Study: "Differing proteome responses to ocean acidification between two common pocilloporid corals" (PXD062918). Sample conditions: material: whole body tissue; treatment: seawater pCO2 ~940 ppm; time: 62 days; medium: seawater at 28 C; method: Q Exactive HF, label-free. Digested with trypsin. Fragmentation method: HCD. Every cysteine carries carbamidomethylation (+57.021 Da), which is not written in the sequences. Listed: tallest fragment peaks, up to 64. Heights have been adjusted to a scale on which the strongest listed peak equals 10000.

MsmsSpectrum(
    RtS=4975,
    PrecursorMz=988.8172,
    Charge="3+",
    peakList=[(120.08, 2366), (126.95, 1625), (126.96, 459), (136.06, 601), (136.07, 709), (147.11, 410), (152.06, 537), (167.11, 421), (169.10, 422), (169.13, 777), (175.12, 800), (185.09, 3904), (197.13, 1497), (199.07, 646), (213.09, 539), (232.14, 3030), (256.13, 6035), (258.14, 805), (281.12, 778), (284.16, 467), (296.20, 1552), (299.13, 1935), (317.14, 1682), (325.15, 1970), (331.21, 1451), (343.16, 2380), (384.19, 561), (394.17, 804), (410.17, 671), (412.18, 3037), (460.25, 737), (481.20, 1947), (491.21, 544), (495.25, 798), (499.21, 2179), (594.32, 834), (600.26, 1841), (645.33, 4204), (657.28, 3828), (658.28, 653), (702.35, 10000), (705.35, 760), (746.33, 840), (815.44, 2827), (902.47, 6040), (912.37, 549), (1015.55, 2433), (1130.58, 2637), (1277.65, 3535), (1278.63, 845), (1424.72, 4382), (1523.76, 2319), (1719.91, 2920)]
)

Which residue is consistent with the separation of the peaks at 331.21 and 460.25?
Gap 129.04: glutamate (E), residue mass 129.04.

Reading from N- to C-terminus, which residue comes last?
Arginine, written R.

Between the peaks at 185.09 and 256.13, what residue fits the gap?
The observed gap, 71.04, agrees with the residue mass of alanine (A), 71.04.

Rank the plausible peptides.
* [Acetyl]-AAASSSTGASNPSNPVVFFDISIGGQEVGR	confident, 99%

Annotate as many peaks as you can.
120.08 F immonium, 169.13 int(PV-CO), 175.12 y1, 185.09 b2, 197.13 int(PV), 232.14 y2, 256.13 b3, 258.14 int(SIG), 281.12 int(SNP-H2O), 296.20 int(PVV), 299.13 int(SNP), 317.14 int(AASS), 325.15 b4-H2O, 331.21 y3, 343.16 b4, 410.17 int(FFD), 412.18 b5-H2O, 460.25 y4, 495.25 int(PSNPV), 499.21 b6-H2O, 600.26 b7-H2O, 645.33 y6, 657.28 b8-H2O, 702.35 y7, 746.33 b9, 815.44 y8, 902.47 y9, 1015.55 y10, 1130.58 y11, 1277.65 y12, 1424.72 y13, 1719.91 y16

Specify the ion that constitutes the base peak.
At m/z 702.35: y7, corresponding to the last 7 residues (GGQEVGR), charge 1+.

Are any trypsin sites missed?
None were missed.